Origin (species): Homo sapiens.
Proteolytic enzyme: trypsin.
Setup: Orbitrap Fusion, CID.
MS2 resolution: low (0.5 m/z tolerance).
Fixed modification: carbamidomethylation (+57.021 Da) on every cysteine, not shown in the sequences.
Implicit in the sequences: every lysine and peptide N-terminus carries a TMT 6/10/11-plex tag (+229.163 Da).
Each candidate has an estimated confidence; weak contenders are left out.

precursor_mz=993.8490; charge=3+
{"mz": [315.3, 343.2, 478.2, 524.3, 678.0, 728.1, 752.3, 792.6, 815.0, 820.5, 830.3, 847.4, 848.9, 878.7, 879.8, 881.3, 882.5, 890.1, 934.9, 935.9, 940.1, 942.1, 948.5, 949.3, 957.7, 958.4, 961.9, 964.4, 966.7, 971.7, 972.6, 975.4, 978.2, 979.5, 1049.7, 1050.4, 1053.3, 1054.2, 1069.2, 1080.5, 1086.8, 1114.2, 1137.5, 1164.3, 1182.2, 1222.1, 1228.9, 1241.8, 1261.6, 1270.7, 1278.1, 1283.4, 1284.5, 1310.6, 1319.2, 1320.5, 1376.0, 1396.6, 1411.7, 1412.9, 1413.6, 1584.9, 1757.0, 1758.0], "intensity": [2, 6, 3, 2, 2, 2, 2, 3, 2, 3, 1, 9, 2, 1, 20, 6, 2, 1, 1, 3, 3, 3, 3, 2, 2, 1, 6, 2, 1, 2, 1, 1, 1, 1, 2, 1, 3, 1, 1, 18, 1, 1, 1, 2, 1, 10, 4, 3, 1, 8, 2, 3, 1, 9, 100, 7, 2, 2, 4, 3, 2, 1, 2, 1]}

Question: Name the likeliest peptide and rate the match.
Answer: LPPPADYNKEITEGDEVEVYSR
Certainty: high

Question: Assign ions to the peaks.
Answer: 1319.2 [y21 2+], 879.8 [y21 3+], 1080.5 [y16 2+], 1222.1 [y19 2+], 1310.6 [y21-NH3 2+ or y21-H2O 2+], 847.4 [y20 3+], 1270.7 [y20 2+], 343.2 [b1], 881.3 [y7], 1228.9 [b18 2+], 1053.3 [y9], 820.5 [b6], 942.1 [y14 2+], 1283.4 [y11], 792.6 [b10 2+], 1049.7 [b15 2+], 524.3 [y4], 1054.2 [y9 isotope], 1284.5 [y11 isotope]

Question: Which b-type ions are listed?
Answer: b1, b6, b10, b15 and b18.